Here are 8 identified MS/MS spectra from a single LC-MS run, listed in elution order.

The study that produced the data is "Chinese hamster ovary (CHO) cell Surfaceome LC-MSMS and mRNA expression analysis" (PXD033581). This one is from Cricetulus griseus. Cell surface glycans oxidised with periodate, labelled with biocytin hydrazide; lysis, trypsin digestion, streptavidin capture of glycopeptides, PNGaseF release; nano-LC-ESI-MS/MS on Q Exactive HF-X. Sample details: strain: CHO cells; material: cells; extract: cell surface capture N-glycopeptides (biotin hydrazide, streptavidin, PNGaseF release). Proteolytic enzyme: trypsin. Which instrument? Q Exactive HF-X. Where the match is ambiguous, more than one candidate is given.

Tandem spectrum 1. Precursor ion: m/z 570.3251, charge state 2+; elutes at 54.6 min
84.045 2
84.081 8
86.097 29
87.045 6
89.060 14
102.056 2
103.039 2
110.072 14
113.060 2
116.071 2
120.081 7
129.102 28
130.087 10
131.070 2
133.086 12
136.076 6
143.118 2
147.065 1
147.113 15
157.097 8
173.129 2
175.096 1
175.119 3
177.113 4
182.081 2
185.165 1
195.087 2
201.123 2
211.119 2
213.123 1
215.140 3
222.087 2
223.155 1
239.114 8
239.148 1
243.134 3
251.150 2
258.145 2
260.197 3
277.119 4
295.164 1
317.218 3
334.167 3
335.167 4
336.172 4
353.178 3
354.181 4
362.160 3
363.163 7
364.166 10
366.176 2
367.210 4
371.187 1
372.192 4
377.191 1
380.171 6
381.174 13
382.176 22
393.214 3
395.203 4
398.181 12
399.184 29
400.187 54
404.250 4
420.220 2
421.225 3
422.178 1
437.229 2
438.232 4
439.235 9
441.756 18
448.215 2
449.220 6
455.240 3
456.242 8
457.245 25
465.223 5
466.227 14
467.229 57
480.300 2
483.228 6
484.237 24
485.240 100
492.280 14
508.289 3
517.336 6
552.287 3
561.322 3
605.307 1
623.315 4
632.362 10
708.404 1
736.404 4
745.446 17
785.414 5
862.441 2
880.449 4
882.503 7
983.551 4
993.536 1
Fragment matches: [(84.081, "imm K-NH3"), (86.097, "imm L/I"), (110.072, "imm H"), (129.102, "a2"), (130.087, "y1-NH3"), (147.113, "y1"), (157.097, "b2"), (258.145, "b3"), (260.197, "y2"), (317.218, "y3"), (366.176, "HLN[Deamidated] internal"), (367.210, "a4"), (377.191, "b4-H2O"), (395.203, "b4"), (404.250, "y4"), (441.756, "y8++"), (492.280, "y9++"), (508.289, "b5"), (517.336, "y5"), (561.322, "prec-H2O++"), (605.307, "b6-H2O"), (623.315, "b6"), (632.362, "y6"), (708.404, "a7"), (736.404, "b7"), (745.446, "y7"), (862.441, "b9-H2O"), (880.449, "b9"), (882.503, "y8"), (983.551, "y9"), (993.536, "b10")]
Possible sequences:
1. GVTHLN[Deamidated]ISGLK (very high)

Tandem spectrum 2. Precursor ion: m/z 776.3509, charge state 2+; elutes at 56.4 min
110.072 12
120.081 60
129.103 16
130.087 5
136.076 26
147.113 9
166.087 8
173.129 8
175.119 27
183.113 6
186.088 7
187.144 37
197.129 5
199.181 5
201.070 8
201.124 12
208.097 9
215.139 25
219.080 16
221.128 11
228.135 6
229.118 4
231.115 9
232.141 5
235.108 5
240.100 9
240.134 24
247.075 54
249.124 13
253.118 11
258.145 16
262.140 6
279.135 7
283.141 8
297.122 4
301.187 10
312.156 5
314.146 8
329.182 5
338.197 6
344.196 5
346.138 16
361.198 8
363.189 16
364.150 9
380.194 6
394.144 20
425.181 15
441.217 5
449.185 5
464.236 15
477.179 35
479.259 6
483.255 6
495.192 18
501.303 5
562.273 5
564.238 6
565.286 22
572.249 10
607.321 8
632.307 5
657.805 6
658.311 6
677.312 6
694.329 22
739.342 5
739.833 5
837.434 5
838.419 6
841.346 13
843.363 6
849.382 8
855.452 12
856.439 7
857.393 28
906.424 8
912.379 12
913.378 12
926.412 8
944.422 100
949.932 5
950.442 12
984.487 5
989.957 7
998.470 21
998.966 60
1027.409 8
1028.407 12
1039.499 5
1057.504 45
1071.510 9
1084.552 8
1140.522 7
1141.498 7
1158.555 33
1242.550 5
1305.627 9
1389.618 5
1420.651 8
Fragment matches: [(120.081, "imm F"), (129.103, "y1-H2O"), (130.087, "y1-NH3"), (136.076, "imm Y"), (147.113, "y1"), (173.129, "IS-CO internal"), (183.113, "IS-H2O internal"), (187.144, "TI-CO internal"), (197.129, "TI-H2O internal"), (201.124, "IS internal"), (215.139, "TI internal"), (219.080, "a2"), (221.128, "FT-CO internal"), (231.115, "FT-H2O internal"), (247.075, "b2"), (249.124, "FT internal"), (262.140, "y2"), (346.138, "N[Deamidated]FT-H2O internal"), (363.189, "y3"), (364.150, "N[Deamidated]FT internal"), (394.144, "b3"), (464.236, "y4"), (477.179, "b4-H2O"), (495.192, "b4"), (565.286, "y5"), (694.329, "y6"), (841.346, "b7-NH3"), (857.393, "y7"), (926.412, "y8-H2O"), (944.422, "y8"), (1039.499, "y9-H2O"), (1057.504, "y9"), (1158.555, "y10"), (1305.627, "y11"), (1420.651, "y12")]
Possible sequences:
1. MN[Deamidated]FTISYETTTN[Deamidated]K (very high)

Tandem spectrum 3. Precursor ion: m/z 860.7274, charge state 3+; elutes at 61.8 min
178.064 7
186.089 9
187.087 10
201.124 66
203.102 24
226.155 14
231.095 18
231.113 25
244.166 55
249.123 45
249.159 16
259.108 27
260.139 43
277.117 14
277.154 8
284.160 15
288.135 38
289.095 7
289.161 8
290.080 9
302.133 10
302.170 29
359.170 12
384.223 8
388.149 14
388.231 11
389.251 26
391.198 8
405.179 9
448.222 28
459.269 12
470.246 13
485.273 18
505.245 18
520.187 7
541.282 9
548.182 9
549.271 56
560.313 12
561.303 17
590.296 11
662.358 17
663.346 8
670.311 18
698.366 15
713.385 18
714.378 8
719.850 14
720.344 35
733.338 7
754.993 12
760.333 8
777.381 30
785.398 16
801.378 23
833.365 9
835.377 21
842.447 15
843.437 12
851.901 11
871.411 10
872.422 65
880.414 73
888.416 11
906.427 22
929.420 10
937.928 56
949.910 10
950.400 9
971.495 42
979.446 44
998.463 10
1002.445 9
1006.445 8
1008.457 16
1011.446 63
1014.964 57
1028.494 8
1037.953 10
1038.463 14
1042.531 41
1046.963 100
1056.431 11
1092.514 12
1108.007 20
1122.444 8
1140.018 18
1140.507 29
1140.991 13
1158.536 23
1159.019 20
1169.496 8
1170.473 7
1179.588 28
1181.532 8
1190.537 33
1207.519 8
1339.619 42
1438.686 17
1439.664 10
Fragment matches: [(201.124, "b2"), (284.160, "b3-H2O"), (302.170, "b3"), (359.170, "TWA internal"), (389.251, "y3"), (470.246, "b4-H2O"), (541.282, "b5-H2O"), (561.303, "y5"), (590.296, "y11++"), (698.366, "y6"), (720.344, "y13++"), (785.398, "y7"), (872.422, "y8"), (929.420, "y17-NH3++"), (937.928, "y17++"), (971.495, "y9"), (979.446, "y18-CH4SO++"), (1002.445, "y18-H2O++"), (1011.446, "y18++"), (1014.964, "y19-CH4SO++"), (1037.953, "y19-H2O++"), (1038.463, "y19-NH3++"), (1042.531, "y10"), (1046.963, "y19++"), (1108.007, "y20-CH4SO++"), (1140.018, "y20++"), (1158.536, "y21-CH4SO++"), (1179.588, "y11"), (1181.532, "y21-H2O++"), (1190.537, "y21++"), (1439.664, "y13")]
Possible sequences:
1. TVTWAM[+15.9949]NGTYVC[+58.0055]HAVSSHGN[+0.9840]ITR (high)

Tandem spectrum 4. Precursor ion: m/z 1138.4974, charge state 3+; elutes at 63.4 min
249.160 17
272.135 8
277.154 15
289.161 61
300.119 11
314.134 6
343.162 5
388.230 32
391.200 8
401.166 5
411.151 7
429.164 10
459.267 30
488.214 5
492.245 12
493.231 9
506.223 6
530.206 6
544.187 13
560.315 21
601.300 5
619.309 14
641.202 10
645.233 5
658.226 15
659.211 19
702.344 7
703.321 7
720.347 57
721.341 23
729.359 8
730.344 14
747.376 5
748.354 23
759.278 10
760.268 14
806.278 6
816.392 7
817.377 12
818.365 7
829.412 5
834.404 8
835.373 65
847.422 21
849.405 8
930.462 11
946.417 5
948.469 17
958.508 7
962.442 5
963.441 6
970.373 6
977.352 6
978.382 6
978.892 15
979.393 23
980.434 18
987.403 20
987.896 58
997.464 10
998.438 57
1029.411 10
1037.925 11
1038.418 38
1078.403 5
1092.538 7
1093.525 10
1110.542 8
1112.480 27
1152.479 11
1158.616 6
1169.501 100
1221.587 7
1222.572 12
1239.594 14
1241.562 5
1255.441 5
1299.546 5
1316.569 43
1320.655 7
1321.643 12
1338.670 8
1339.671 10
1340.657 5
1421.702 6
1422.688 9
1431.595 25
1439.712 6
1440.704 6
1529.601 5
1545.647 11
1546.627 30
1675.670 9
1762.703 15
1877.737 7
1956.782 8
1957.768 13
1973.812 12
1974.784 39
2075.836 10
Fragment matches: [(249.160, "a2"), (272.135, "y2-NH3"), (277.154, "b2"), (289.161, "y2"), (300.119, "PDS internal"), (314.134, "TPD internal"), (343.162, "PSAS internal"), (388.230, "y3"), (391.200, "b3"), (401.166, "TPDS internal"), (429.164, "PDSE internal"), (459.267, "y4"), (492.245, "b4"), (493.231, "SYLE internal"), (506.223, "PSASY internal"), (544.187, "PDSEN[+0.9840] internal"), (560.315, "y5"), (619.309, "PSASYL internal"), (703.321, "y6-H2O"), (721.341, "y6"), (729.359, "b7-H2O"), (730.344, "b7-NH3"), (747.376, "b7"), (816.392, "b8-H2O"), (817.377, "b8-NH3"), (834.404, "b8"), (835.373, "y7"), (978.892, "y17-H2O++"), (979.393, "y17-NH3++"), (980.434, "b9-NH3"), (987.896, "y17++"), (997.464, "b9"), (998.438, "y8"), (1029.411, "y18-H2O++"), (1038.418, "y18++"), (1092.538, "b10-H2O"), (1093.525, "b10-NH3"), (1110.542, "b10"), (1112.480, "y9"), (1152.479, "y20++"), (1169.501, "y10"), (1221.587, "b11-H2O"), (1222.572, "b11-NH3"), (1239.594, "b11"), (1299.546, "y11-NH3"), (1316.569, "y11"), (1320.655, "b12-H2O"), (1321.643, "b12-NH3"), (1338.670, "b12"), (1339.671, "b12 M+1"), (1421.702, "b13-H2O"), (1422.688, "b13-NH3"), (1431.595, "y12"), (1439.712, "b13"), (1440.704, "b13 M+1"), (1529.601, "y13-NH3"), (1546.627, "y13"), (1675.670, "y14"), (1762.703, "y15"), (1877.737, "y16"), (1956.782, "y17-H2O"), (1957.768, "y17-NH3"), (1974.784, "y17"), (2075.836, "y18")]
Possible sequences:
1. IYNTPSASYLEVTPDSEN[+0.9840]DFGNYNC[+58.0055]TAVNR (high)

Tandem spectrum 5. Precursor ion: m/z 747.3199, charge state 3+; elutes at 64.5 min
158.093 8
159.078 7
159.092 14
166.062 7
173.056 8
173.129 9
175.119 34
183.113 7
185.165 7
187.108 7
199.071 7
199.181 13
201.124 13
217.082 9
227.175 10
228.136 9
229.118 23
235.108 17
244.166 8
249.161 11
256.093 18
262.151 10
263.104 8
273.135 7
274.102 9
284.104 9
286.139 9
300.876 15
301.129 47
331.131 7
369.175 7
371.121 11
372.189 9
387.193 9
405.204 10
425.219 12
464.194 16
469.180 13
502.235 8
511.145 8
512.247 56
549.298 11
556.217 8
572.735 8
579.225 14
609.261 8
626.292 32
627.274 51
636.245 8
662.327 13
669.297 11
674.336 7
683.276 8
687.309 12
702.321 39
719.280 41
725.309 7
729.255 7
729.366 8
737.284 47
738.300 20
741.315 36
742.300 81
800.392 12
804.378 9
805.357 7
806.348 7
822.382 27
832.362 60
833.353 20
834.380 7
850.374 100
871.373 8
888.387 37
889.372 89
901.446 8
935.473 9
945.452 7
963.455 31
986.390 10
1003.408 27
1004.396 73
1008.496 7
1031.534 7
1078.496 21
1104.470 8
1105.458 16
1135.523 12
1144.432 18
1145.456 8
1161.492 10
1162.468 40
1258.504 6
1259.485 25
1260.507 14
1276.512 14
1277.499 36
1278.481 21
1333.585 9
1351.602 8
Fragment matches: [(158.093, "y1-NH3"), (159.078, "GT internal"), (173.056, "N[Deamidated]G internal"), (175.119, "y1"), (199.071, "TD-H2O internal"), (199.181, "LL-CO internal"), (201.124, "LD-CO internal"), (217.082, "TD internal"), (227.175, "LL internal"), (229.118, "LD internal"), (235.108, "DF-CO internal"), (256.093, "N[Deamidated]GT-H2O internal"), (262.151, "y2"), (263.104, "DF internal"), (273.135, "a2"), (274.102, "N[Deamidated]GT internal"), (286.139, "LDG internal"), (301.129, "b2"), (425.219, "y3"), (464.194, "b3"), (512.247, "y4"), (572.735, "y10-H2O++"), (579.225, "b4"), (609.261, "y5-H2O"), (627.274, "y5"), (636.245, "b5"), (719.280, "b6-H2O"), (737.284, "b6"), (741.315, "prec-H2O+++"), (742.300, "y6"), (822.382, "a7"), (832.362, "b7-H2O"), (833.353, "b7-NH3"), (850.374, "b7"), (871.373, "y7-H2O"), (889.372, "y7"), (945.452, "b8-H2O"), (963.455, "b8"), (986.390, "y8-H2O"), (1004.396, "y8"), (1078.496, "b9"), (1105.458, "y9"), (1135.523, "b10"), (1145.456, "y10-NH3"), (1162.468, "y10"), (1259.485, "y11-H2O"), (1277.499, "y11"), (1333.585, "b12-H2O"), (1351.602, "b12")]
Possible sequences:
1. YHYN[Deamidated]GTLLDGTDFDN[Deamidated]SYSR (very high)

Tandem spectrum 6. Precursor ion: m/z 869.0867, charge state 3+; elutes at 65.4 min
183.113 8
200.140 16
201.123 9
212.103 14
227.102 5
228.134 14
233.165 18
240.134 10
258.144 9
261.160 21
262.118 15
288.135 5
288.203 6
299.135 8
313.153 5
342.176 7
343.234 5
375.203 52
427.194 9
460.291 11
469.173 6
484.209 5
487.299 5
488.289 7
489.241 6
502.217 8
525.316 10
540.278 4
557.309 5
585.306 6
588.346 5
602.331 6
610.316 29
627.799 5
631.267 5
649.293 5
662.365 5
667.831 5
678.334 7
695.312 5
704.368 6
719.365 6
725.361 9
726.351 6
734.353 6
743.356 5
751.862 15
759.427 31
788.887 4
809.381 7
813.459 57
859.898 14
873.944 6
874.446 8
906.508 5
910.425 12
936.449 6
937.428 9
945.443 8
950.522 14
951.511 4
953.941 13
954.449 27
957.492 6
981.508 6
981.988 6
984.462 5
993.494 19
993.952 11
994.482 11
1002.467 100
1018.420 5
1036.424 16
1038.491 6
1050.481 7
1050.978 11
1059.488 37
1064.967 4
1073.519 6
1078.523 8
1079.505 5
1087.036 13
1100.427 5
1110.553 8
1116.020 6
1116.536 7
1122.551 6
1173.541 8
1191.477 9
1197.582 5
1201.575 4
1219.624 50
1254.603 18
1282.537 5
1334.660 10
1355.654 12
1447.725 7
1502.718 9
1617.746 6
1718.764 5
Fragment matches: [(233.165, "a2"), (261.160, "b2"), (288.203, "y2"), (299.135, "NPS internal"), (342.176, "NIN internal"), (375.203, "b3"), (460.291, "a4"), (487.299, "y4"), (488.289, "b4"), (585.306, "b5-NH3"), (588.346, "y5"), (602.331, "b5"), (743.356, "y13-H2O++"), (809.381, "y14++"), (813.459, "y7"), (859.898, "y15++"), (910.425, "y16++"), (950.522, "y8"), (953.941, "y17++"), (954.449, "y17++ M+1"), (993.952, "y18-NH3++"), (1002.467, "y18++"), (1050.481, "y19-H2O++"), (1050.978, "b19-H2O++"), (1059.488, "y19++"), (1116.020, "y20++"), (1617.746, "y14")]
Possible sequences:
1. IFNINPSTTNFTGSC[+58.0055]HPQTAQLR (high)

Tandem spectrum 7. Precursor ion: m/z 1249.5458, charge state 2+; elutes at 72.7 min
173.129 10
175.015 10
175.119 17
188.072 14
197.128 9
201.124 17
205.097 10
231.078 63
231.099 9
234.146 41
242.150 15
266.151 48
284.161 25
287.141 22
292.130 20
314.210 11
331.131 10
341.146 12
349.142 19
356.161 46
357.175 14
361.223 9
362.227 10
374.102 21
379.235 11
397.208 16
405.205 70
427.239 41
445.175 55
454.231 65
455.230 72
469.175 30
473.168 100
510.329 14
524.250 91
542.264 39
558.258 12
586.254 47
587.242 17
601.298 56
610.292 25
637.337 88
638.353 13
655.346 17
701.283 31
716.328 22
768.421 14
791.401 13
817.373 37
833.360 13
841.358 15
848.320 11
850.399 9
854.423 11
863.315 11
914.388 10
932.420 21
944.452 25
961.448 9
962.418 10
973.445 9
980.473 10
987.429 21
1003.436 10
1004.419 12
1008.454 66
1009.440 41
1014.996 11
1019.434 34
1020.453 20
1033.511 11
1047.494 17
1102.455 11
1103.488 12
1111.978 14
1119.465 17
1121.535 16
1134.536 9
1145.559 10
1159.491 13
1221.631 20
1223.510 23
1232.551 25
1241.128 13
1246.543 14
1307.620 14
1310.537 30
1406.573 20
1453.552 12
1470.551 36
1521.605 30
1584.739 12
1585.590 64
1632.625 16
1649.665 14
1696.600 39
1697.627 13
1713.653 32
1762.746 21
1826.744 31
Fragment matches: [(234.146, "y2"), (266.151, "PVS-H2O internal"), (284.161, "PVS internal"), (314.210, "SLL internal"), (356.161, "b3-NH3"), (397.208, "y3"), (454.231, "y4"), (455.230, "b4-NH3"), (510.329, "PVSLL internal"), (542.264, "b5-NH3"), (601.298, "y5"), (655.346, "b6-NH3"), (716.328, "y6"), (768.421, "b7-NH3"), (817.373, "y7"), (848.320, "y15-H2O++"), (914.388, "y8-H2O"), (1019.434, "y9"), (1103.488, "y20-NH3++"), (1111.978, "y20++"), (1159.491, "y11-CH4SO"), (1223.510, "y11"), (1310.537, "y12"), (1453.552, "y13-H2O"), (1585.590, "y14"), (1696.600, "y15-NH3"), (1713.653, "y15"), (1826.744, "y16")]
Possible sequences:
1. QFPVSLLQNC[+58.0055]SGM[+15.9949]SDTDFGYSK (high)

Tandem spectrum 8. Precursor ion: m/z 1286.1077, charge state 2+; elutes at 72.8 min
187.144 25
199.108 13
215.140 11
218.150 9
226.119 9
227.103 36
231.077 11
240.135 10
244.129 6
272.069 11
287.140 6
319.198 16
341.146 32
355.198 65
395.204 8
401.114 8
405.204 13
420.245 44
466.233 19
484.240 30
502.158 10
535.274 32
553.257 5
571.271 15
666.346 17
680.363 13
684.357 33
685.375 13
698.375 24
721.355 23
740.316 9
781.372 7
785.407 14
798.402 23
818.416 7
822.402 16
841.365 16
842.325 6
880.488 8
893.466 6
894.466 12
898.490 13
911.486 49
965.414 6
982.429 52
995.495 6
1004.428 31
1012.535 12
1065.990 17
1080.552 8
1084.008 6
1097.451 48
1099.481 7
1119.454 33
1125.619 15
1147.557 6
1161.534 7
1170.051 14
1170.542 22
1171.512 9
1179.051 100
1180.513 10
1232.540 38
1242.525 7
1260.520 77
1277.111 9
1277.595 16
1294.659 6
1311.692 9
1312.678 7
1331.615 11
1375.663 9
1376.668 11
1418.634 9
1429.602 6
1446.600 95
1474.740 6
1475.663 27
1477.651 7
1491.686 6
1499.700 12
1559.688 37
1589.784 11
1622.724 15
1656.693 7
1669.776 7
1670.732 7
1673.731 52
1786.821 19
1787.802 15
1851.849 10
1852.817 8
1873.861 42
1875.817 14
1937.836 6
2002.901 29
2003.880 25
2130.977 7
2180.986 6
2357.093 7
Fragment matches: [(187.144, "a2"), (199.108, "PE-CO internal"), (215.140, "b2"), (218.150, "y2"), (227.103, "PE internal"), (319.198, "y3"), (355.198, "PEK internal"), (420.245, "y4"), (484.240, "PEKE internal"), (571.271, "PEKES internal"), (680.363, "b6-H2O"), (684.357, "PEKESL internal"), (698.375, "b6"), (785.407, "b7"), (880.488, "b8-H2O"), (898.490, "b8"), (965.414, "y8-NH3"), (982.429, "y8"), (995.495, "b9-NH3"), (1012.535, "b9"), (1065.990, "y17++"), (1097.451, "y9"), (1125.619, "b10"), (1170.051, "y19-H2O++"), (1170.542, "y19-NH3++"), (1179.051, "y19++"), (1242.525, "y10-H2O"), (1260.520, "y10"), (1277.111, "prec-H2O++"), (1277.595, "prec-NH3++"), (1294.659, "b11-NH3"), (1311.692, "b11"), (1446.600, "y11"), (1474.740, "b12"), (1559.688, "y12"), (1589.784, "b13"), (1656.693, "y13-NH3"), (1673.731, "y13"), (1786.821, "y14"), (1851.849, "b15"), (1873.861, "y15"), (2002.901, "y16"), (2130.977, "y17"), (2357.093, "y19")]
Possible sequences:
1. TLPEKESLNLWYDC[+58.0055]TWNTTAK (high)